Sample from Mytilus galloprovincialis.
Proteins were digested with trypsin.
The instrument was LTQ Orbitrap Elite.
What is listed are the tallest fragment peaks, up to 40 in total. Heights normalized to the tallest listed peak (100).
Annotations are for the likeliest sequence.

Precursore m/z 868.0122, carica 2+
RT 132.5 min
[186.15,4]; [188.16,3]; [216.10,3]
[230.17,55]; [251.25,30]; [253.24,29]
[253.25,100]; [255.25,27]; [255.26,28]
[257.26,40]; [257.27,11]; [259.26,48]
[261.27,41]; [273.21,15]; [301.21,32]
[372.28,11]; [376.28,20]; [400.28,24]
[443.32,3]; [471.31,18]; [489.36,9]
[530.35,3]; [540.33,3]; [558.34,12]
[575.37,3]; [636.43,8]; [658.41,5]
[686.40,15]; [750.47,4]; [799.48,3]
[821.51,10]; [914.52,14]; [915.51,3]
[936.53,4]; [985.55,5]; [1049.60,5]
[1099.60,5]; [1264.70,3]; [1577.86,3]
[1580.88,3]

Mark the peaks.
cleaved tag 230.17; a1 273.21; b1 301.21; a2 372.28; y1 376.28; b2 400.28; a3 443.32; b3 471.31; y2 489.36; a4 530.35; b4-H2O 540.33; b4 558.34; y3 636.43; a5 658.41; b5 686.40; y4 750.47; b6 799.48; y5 821.51; b7 914.52; b8 985.55; b9 1099.60

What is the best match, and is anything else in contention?
* [+229.1629]-AVASQLDANFLK[+229.1629]	0.99

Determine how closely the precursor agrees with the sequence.
The theoretical value, m/z 868.0114, yields a relative error of +1.0 ppm.

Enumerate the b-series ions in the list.
b1, b2, b3, b4, b5, b6, b7, b8 and b9.

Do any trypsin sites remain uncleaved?
It has none.

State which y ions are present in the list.
y1, y2, y3, y4 and y5.